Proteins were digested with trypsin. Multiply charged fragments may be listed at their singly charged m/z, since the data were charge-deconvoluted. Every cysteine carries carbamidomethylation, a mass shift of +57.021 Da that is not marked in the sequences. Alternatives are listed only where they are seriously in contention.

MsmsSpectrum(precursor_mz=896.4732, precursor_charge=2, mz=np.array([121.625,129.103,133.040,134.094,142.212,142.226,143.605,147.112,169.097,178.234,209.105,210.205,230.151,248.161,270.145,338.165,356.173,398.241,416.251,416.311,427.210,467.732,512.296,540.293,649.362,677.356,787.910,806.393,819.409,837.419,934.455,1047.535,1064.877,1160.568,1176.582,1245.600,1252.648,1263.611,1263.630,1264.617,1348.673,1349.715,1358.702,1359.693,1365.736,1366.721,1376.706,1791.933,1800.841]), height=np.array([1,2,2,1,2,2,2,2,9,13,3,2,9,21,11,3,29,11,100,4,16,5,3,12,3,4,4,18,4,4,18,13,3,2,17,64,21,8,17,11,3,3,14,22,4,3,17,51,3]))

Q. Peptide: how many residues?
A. 16 residues in total.

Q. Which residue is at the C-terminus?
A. Residue: lysine (K).

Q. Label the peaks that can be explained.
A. y1 (147.112), y2 (248.161), y4 (416.251), y11 (1252.648), y12 (1365.736), b3 (356.173), b4 (427.210), b5 (540.293), b6 (677.356), b7 (806.393), b8 (934.455), b8++ (467.732), b9 (1047.535), b10 (1176.582), b11 (1263.611), b12 (1376.706), y1-H2O (129.103), y2-H2O (230.151), y4-H2O (398.241), b3-H2O (338.165), b11-H2O (1245.600), b12-H2O (1358.702), a5 (512.296), a6 (649.362), precursor (1791.933), PA internal (169.097), HA internal (209.105), PAT internal (270.145), b11 M+1 (1264.617), b12-H2O M+1 (1359.693)

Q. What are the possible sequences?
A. AFHALHEQIESIPATK
Confidence in the match: confident